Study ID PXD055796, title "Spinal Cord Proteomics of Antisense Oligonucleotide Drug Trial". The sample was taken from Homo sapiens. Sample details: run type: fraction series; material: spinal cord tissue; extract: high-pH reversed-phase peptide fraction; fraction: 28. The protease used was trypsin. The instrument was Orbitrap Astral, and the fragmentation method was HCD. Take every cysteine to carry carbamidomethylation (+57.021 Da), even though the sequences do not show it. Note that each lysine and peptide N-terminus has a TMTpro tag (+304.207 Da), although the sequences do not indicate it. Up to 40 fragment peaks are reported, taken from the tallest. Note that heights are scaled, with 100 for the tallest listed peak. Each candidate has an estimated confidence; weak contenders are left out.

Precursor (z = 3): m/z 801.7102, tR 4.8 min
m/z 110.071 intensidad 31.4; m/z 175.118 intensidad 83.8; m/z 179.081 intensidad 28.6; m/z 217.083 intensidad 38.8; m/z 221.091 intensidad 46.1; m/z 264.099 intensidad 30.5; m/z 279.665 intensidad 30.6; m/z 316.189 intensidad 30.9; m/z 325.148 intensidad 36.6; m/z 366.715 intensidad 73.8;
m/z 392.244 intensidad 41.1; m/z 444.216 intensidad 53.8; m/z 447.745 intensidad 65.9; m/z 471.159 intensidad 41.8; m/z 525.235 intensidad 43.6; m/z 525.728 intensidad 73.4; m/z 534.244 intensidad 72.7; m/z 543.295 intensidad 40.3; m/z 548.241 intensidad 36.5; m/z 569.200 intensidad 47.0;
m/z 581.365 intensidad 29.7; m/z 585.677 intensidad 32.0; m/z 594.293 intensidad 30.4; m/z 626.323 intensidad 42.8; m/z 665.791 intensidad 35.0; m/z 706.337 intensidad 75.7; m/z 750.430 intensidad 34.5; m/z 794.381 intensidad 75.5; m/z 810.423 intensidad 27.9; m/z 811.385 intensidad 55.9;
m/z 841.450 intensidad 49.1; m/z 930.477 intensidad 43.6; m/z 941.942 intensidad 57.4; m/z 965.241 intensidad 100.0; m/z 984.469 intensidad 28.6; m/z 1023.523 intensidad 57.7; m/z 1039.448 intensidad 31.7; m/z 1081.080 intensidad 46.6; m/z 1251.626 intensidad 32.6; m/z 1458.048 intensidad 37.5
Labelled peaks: 175.12: y1 | 794.38: y8 | 392.24: b1 | 750.43: b5 | 1023.52: b8 | 1251.63: b10 | 325.15: y6-NH3(2+)
First choice: SLSTGGSEVENEDAGFSAADR (confidence 90%)
PTMs: only the fixed ones | Elemental formula: C92[13C]7H156N26[15N]2O41 | Precursor mass error: -2.9 ppm | Cleavages seen: 6 of 20 | Source protein: TBC1 domain family member 14 (TBC1D14, Q9P2M4) | Residues whose order the peaks leave open: L2-G5, G6-E8, V9-E10, N11-D13, A14-D20